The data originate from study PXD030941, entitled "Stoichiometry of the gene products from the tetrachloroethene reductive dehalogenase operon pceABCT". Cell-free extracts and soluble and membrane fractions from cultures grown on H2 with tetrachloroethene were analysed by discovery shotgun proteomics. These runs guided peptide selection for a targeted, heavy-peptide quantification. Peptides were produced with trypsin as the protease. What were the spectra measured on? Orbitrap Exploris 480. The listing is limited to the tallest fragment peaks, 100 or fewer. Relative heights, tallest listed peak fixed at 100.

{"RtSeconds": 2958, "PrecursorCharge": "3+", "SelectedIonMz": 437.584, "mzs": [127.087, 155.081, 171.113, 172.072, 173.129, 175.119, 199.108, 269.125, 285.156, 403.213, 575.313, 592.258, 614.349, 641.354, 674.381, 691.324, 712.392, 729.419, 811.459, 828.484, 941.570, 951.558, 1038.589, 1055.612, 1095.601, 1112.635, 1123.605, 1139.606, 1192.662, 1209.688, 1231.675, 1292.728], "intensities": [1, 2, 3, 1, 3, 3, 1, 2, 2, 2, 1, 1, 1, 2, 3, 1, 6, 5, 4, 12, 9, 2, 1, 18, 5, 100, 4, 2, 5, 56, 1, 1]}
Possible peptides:
#1 TPGNIVAVRPMR, 99%
Modifications: none | Molecular formula: C56H99N19O15S | Matched intensity: 93% | Backbone bonds with an ion: 8 of 11 | Precursor neutral mass: 1309.730 Da | Order taken from the database: A7-R9, P10-M11
Fragment annotation: 1112.635 -> y(10), 1209.688 -> y(11), 1055.612 -> y(9), 828.484 -> y(7), 941.570 -> y(8), 712.392 -> y(6)-NH3, 1192.662 -> y(11)-NH3, 729.419 -> y(6), 1095.601 -> y(10)-NH3, 811.459 -> y(7)-NH3, 175.119 -> y(1), 171.113 -> a(2), 155.081 -> PG internal, 285.156 -> GNI internal, 641.354 -> y(5)-NH3, 403.213 -> y(3), 269.125 -> PGN internal, 172.072 -> GN internal, 127.087 -> PG-CO internal, 199.108 -> b(2), 1038.589 -> y(9)-NH3